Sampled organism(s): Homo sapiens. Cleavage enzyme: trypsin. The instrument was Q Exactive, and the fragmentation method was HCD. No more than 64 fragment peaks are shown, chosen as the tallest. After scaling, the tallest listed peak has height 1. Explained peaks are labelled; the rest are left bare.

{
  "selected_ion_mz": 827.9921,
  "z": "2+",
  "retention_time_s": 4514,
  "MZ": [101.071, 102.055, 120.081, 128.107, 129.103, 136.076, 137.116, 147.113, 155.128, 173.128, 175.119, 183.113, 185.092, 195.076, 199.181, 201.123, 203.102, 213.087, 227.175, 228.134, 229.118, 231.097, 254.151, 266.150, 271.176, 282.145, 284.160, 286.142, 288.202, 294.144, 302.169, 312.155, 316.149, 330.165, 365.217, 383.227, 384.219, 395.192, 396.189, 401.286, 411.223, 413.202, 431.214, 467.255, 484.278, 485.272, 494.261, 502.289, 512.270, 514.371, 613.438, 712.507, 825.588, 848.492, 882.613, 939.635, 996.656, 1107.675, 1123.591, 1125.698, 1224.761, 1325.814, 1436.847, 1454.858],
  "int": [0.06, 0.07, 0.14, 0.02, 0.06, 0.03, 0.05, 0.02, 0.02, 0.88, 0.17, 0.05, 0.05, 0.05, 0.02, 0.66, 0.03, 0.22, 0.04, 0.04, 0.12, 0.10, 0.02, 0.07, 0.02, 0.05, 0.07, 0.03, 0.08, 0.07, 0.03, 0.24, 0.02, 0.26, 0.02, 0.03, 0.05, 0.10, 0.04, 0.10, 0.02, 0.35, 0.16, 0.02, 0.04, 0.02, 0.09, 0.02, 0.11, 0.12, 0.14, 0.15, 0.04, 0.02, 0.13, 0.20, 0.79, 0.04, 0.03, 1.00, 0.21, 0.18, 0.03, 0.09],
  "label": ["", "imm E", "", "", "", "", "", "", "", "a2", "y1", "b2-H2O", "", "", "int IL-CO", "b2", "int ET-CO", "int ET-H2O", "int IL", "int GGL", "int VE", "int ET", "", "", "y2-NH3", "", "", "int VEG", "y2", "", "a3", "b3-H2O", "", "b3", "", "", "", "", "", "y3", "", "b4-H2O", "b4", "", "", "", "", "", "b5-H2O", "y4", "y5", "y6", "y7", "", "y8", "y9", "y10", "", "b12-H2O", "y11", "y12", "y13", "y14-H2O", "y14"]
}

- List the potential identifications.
  TVETVEGGGLVVILLR [near certain]

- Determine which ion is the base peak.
  m/z 1125.698: y11, the last 11 residues (EGGGLVVILLR), charge 1+.

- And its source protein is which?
  RNA cytidine acetyltransferase (NAT10, Q9H0A0), residues 137 to 152.

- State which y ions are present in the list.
  y1, y2, y3, y4, y5, y6, y7, y8, y9, y10, y11, y12, y13 and y14.